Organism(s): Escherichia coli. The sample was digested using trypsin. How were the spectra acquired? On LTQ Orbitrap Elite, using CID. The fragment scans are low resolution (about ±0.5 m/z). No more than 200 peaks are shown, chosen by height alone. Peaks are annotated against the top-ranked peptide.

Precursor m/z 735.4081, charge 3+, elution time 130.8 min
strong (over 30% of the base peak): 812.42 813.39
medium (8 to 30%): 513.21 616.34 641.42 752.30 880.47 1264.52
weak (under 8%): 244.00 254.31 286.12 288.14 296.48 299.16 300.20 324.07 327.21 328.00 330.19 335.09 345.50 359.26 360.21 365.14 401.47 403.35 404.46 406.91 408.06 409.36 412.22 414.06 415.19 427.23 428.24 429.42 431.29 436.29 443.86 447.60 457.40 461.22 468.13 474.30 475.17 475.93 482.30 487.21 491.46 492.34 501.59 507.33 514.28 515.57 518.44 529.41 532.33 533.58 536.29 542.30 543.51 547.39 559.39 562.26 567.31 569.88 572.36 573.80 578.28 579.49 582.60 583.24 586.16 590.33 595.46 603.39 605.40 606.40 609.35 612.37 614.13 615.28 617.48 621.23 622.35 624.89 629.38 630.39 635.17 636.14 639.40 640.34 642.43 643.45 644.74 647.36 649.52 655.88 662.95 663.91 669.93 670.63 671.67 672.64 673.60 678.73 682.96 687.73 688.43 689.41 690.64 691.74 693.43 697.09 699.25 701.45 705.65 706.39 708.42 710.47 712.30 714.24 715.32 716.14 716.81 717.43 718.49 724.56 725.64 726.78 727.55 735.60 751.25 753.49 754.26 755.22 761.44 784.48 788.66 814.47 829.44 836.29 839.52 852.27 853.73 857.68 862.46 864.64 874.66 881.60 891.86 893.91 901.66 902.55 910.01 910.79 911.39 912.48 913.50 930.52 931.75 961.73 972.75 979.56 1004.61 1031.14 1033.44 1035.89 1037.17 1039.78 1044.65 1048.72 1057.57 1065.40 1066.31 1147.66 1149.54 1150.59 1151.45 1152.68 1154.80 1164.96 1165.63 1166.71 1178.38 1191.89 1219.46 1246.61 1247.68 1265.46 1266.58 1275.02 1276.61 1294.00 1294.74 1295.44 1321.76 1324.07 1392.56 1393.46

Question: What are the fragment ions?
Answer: y2 (288.14) | y4 (529.41) | y5 (616.34) | y6 (715.32) | y7 (812.42) | y7^2 (406.91) | y8 (911.39) | y12^2 (662.95) | b5 (492.34) | b6 (639.40) | b7 (752.30) | b8 (880.47) | b11 (1165.63) | b12^2 (647.36) | b13 (1392.56) | b4-H2O (327.21) | y5 13C (617.48) | b7 13C (753.49) | y7 13C (813.39) | b8 13C (881.60) | y8 13C (912.48) | b11 13C (1166.71)

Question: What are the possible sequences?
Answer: GSSLM(ox)FLKPGMQVPVSQLIR, probability 0.99

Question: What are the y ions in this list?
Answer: y2, y4, y5, y6, y7, y8 and y12.

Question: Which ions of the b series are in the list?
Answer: b5, b6, b7, b8, b11, b12 and b13.